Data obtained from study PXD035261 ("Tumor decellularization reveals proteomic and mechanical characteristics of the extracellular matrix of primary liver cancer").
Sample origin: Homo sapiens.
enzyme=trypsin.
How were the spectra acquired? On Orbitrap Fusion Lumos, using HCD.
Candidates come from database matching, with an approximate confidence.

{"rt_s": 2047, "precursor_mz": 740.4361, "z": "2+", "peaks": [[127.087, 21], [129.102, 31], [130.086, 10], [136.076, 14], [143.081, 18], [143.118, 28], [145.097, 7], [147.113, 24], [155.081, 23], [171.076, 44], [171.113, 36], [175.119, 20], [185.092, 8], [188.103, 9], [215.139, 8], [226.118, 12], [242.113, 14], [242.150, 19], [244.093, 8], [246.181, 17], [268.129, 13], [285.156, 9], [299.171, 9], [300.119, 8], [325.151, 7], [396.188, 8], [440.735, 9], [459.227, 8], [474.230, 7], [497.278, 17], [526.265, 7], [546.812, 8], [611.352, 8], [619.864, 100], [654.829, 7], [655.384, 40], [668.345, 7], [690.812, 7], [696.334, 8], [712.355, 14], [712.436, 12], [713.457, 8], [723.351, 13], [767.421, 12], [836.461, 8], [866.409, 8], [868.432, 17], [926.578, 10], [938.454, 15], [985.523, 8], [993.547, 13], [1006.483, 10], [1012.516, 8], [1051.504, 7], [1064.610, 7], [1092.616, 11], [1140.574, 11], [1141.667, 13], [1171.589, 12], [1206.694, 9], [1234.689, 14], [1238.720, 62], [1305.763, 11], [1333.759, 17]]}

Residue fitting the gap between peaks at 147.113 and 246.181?
The spacing of 99.068 matches valine (V), whose residue mass is 99.068.

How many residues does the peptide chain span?
The peptide has 15 residues.

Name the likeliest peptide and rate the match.
GLAPSQGRPGLSLVK, 0.99

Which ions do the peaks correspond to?
127.087 -> int(PG-CO); 129.102 -> y1-H2O; 130.086 -> y1-NH3; 143.118 -> a2; 147.113 -> y1; 155.081 -> int(PG); 171.113 -> b2; 185.092 -> int(PS); 242.150 -> b3; 246.181 -> y2; 611.352 -> y12-NH3++; 619.864 -> y12++; 655.384 -> y13++; 713.457 -> y7; 767.421 -> b8; 926.578 -> y9; 1141.667 -> y11; 1206.694 -> a13; 1234.689 -> b13; 1238.720 -> y12; 1305.763 -> a14; 1333.759 -> b14

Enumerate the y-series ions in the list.
y1, y2, y7, y9, y11, y12 and y13.

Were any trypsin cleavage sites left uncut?
No.

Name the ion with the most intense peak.
You are looking at y12++ at m/z 619.864, which corresponds to the last 12 residues (PSQGRPGLSLVK), charge 2+.

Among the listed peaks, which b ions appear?
b2, b3, b8, b13 and b14.